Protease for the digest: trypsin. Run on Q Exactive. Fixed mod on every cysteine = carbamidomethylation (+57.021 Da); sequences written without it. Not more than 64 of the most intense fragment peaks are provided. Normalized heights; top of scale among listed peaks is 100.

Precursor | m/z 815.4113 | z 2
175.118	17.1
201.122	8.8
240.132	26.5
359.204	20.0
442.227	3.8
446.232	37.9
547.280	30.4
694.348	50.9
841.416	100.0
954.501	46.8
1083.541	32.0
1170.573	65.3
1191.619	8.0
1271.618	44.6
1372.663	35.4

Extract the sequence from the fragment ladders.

Precursor neutral mass is 1628.808 Da (m/z 815.4113, charge state 2+).

y series, read from the C-terminus, beginning at water plus a proton (19.018):
y1 175.118: +156.100 = R
y3 359.204: +184.086 = a gap, perhaps P + S
y4 446.232: +87.028 = S
y6 694.348: +248.116 = a gap, perhaps F + T
y7 841.416: +147.068 = F
y8 954.501: +113.085 = L/I
y10 1170.573: +216.072 = a gap, perhaps D + T, or E + S
y12 1372.663: +202.090 = a gap, perhaps A + M, or T + T
Last y ion to MH+: 257.15 = a gap, perhaps E + K, or R + T

Beginning at a proton (1.007), read the b ions from the N-terminus:
b ion 547.280: +546.273 = an unassigned stretch
b ion 1083.541: +536.261 = an unassigned stretch
b ion 1271.618: +188.077 = a gap, perhaps G + M, or S + T
From the last b ion to the whole peptide (MH+, less water): 340.19 = an unassigned stretch

Given the precursor mass, the b ion at 547.280 and the y ion at 1170.573 break bonds that are 87.03 apart: S
Given the precursor mass, the b ion at 547.280 and the y ion at 954.501 break bonds that are 129.04 apart: E
Given the precursor mass, the b ion at 1083.541 and the y ion at 694.348 break bonds that are 147.07 apart: F
Given the precursor mass, the b ion at 1083.541 and the y ion at 446.232 break bonds that are 101.05 apart: T

Putting the steps together: [257.15 Da][202.090 Da]SELFFTS[184.086 Da]R. This is not a full sequence. L = Leu or Ile.

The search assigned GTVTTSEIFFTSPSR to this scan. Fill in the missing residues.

Gap 257.15 -> GTV (257.138)
Gap 202.090 -> TT (202.095)
Gap 184.086 -> PS (184.085)
Calculated mass 1628.805 Da; observed 1628.808 Da.

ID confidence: 0.99
Assignments: 175.118 = y(1) | 201.122 = internal TV | 240.132 = b(3)-H2O | 359.204 = y(3) | 442.227 = b(5)-H2O | 446.232 = y(4) | 547.280 = b(6) | 694.348 = y(6) | 841.416 = y(7) | 954.501 = y(8) | 1083.541 = b(10) | 1170.573 = y(10) | 1271.618 = b(12) | 1372.663 = y(12)